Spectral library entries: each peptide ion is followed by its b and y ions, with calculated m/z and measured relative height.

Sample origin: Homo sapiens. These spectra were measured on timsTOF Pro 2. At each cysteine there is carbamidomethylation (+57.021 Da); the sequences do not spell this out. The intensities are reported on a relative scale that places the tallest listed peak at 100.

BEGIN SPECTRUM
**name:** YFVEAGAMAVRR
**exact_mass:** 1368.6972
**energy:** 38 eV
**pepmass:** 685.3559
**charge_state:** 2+
m/e,Relative intensity (%),annotation
311.139,76,b2
331.220,26,y2
410.207,100,b3
430.288,10,y3
539.250,68,b4
632.366,11,y5
703.403,22,y6
760.425,71,y7
831.462,11,y8
869.386,21,b8
960.504,9,y9
1059.573,53,y10
1195.593,36,b11
END SPECTRUM

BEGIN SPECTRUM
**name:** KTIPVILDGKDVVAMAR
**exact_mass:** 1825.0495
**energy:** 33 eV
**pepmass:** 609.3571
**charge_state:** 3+
m/e,Relative intensity (%),annotation
448.234,30,y4
531.274,24,y10(2+)
539.355,11,b5
547.302,21,y5
644.358,41,y12(2+)
646.370,42,y6
693.892,53,y13(2+)
725.437,9,b14(2+)
742.419,34,y14(2+)
761.397,100,y7
765.523,43,b7
946.514,39,y9
1061.541,29,y10
1174.625,21,y11
1287.709,29,y12
END SPECTRUM

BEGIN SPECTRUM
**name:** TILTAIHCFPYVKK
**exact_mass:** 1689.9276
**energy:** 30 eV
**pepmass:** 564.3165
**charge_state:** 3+
m/e,Relative intensity (%),annotation
215.139,27,b2
269.173,66,y4(2+)
275.208,76,y2
374.276,39,y3
391.234,66,y6(2+)
537.340,14,y4
539.779,100,y8(2+)
596.321,70,y9(2+)
634.392,13,y5
682.363,70,y11(2+)
738.905,56,y12(2+)
795.447,29,y13(2+)
941.491,54,y7
1078.550,42,y8
1191.634,70,y9
1262.671,14,y10
1363.719,35,y11
END SPECTRUM

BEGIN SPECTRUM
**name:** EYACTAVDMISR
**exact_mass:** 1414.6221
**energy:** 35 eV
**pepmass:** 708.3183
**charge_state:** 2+
m/e,Relative intensity (%),annotation
293.113,65,b2
364.150,57,b3
375.235,48,y3
506.276,57,y4
524.181,13,b4
621.302,78,y5
720.371,100,y6
791.408,60,y7
795.334,25,b7
892.456,59,y8
1052.486,54,y9
1123.523,76,y10
END SPECTRUM

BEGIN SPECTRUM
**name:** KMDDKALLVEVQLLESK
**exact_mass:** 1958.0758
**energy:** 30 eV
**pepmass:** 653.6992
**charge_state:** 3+
m/e,Relative intensity (%),annotation
401.710,45,b7(2+)
458.252,58,b8(2+)
476.271,15,y4
507.786,32,b9(2+)
522.800,100,y9(2+)
572.308,42,b10(2+)
589.356,39,y5
618.292,42,b5
621.842,17,b11(2+)
717.414,62,y6
742.413,38,b13(2+)
802.413,33,b7
816.483,33,y7
906.992,67,b16(2+)
915.497,15,b8
945.525,92,y8
1044.594,70,y9
1270.762,33,y11
END SPECTRUM

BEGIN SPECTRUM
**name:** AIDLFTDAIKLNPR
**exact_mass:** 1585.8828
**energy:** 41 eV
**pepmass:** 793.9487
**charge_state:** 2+
m/e,Relative intensity (%),annotation
272.172,13,y2
300.155,58,b3
386.215,26,y3
413.239,40,b4
499.299,63,y4
560.308,36,b5
627.394,73,y5
661.356,6,b6
740.478,43,y6
776.383,12,b7
811.515,59,y7
847.420,13,b8
926.542,14,y8
960.504,5,b9
1027.589,100,y9
1174.658,47,y10
1287.742,11,y11
1315.726,7,b12
1402.769,19,y12
END SPECTRUM

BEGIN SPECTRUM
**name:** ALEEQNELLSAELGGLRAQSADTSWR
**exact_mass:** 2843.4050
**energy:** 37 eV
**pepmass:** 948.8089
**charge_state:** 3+
m/e,Relative intensity (%),annotation
314.171,16,b3
443.214,31,b4
549.278,96,y4
571.272,73,b5
589.289,52,y10(2+)
645.831,88,y11(2+)
685.315,75,b6
702.853,33,y13(2+)
735.342,55,y6
759.395,33,y14(2+)
814.358,70,b7
823.916,31,y15(2+)
859.434,81,y16(2+)
902.950,91,y17(2+)
927.442,36,b8
959.492,64,y18(2+)
1012.026,15,b19(2+)
1016.035,82,y19(2+)
1021.470,15,y9
1040.526,64,b9
1080.556,66,y20(2+)
1137.577,100,y21(2+)
1201.607,64,y22(2+)
1266.128,51,y23(2+)
1330.649,87,y24(2+)
1335.654,64,b25(2+)
1440.722,57,b13
1497.743,31,b14
END SPECTRUM

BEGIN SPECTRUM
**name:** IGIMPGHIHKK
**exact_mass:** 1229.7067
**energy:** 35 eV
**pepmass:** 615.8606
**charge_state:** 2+
m/e,Relative intensity (%),annotation
284.197,66,b3
412.267,77,y3
525.351,15,y4
662.410,52,y5
719.431,39,y6
816.484,100,y7
819.455,14,b8
END SPECTRUM

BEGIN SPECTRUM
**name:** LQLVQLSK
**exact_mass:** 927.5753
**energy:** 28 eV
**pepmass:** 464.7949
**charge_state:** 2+
m/e,Relative intensity (%),annotation
234.145,58,y2
242.150,47,b2
347.229,62,y3
454.302,38,b4
475.287,44,y4
574.356,75,y5
687.440,100,y6
815.499,12,y7
END SPECTRUM

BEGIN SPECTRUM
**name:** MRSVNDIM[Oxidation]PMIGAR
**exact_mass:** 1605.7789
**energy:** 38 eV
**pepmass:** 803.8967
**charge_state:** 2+
m/e,Relative intensity (%),annotation
547.302,49,y5
644.355,100,y6
703.319,23,b6
791.390,69,y7
904.474,49,y8
1133.544,47,y10
END SPECTRUM

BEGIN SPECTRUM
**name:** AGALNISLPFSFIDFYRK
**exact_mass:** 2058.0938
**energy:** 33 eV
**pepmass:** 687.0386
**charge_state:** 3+
m/e,Relative intensity (%),annotation
303.214,15,y2
313.187,46,b4
466.277,100,y3
613.346,16,y4
660.343,85,y10(2+)
716.885,70,y11(2+)
728.373,22,y5
760.401,42,y12(2+)
841.457,15,y6
873.964,15,y14(2+)
984.551,16,b10
988.525,34,y7
1075.557,66,y8
1319.678,33,y10
1432.762,37,y11
END SPECTRUM

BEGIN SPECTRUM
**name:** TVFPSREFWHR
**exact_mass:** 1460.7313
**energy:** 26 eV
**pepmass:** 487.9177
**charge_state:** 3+
m/e,Relative intensity (%),annotation
312.178,28,y2
498.257,14,y3
509.254,41,y7(2+)
557.781,33,y8(2+)
631.315,100,y9(2+)
645.326,20,y4
680.849,20,y10(2+)
END SPECTRUM

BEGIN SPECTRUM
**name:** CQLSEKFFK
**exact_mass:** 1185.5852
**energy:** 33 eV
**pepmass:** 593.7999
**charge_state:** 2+
m/e,Relative intensity (%),annotation
289.096,100,b2
402.181,30,b3
441.250,14,y3
489.213,29,b4
569.345,33,y4
698.387,33,y5
785.419,62,y6
898.503,64,y7
1026.562,79,y8
END SPECTRUM